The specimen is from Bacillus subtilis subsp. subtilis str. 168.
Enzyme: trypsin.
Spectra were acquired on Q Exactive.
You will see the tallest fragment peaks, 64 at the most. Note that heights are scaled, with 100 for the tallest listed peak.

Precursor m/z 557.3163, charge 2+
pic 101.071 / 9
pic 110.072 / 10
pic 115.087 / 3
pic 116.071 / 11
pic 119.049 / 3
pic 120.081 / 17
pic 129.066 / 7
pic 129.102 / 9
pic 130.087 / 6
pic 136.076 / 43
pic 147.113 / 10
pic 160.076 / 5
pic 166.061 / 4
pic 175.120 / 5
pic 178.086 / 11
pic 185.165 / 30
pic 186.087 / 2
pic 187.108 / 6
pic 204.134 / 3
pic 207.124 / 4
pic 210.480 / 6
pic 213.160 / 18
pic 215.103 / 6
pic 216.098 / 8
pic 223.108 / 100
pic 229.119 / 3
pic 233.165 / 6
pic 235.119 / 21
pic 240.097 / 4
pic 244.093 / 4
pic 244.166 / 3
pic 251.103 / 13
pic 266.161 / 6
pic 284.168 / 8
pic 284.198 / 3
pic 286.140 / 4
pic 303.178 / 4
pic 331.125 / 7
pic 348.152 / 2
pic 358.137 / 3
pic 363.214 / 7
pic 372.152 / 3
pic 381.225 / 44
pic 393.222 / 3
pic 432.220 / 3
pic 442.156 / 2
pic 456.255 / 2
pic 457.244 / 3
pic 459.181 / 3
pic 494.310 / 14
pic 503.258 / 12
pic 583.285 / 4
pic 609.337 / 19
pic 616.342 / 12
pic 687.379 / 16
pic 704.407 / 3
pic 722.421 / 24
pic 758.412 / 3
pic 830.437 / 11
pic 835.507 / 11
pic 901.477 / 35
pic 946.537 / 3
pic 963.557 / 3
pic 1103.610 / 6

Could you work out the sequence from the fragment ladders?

The precursor sits at m/z 557.3163 with charge 2+, so the neutral mass is 1112.618 Da.

The y series goes from the C-terminus, and its starting value is water plus a proton (19.018):
y1 175.120: +156.102 = R
y? 303.178: +128.058 = perhaps Q, or A + G (order unknown)
y? 432.220: +129.042 = E
y? 503.258: +71.038 = A
y? 616.342: +113.084 = L/I
y? 687.379: +71.037 = A
y? 830.437: +143.058 = E(+14.02)
y? 901.477: +71.040 = A
The gap from the last y ion to the whole peptide (MH+) is 212.15, which corresponds to perhaps L/I + V (order unknown)

The b series is read from the N-terminus and starts from a proton (1.007):
b2 213.160: +212.153 = perhaps L/I + V (order unknown)
b3 284.198: +71.038 = A

What the steps support is {212.153}AE[Methyl]ALAE{128.058}R; they leave the rest open. Each L may be isoleucine.

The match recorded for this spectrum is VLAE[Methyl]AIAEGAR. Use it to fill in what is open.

212.153 = VL (calculated 212.152)
128.058 = GA (calculated 128.059)
Peptide mass: 1112.619 Da (calculated).

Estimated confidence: highly likely
Marked peaks: 175.120 y1 +R | 303.178 y3 +GA | 432.220 y4 +E | 503.258 y5 +A | 616.342 y6 +I | 687.379 y7 +A | 830.437 y8 +E[Methyl] | 901.477 y9 +A | 213.160 b2 +VL | 284.198 b3 +A | 185.165 a2 | 286.140 int AE[Methyl]A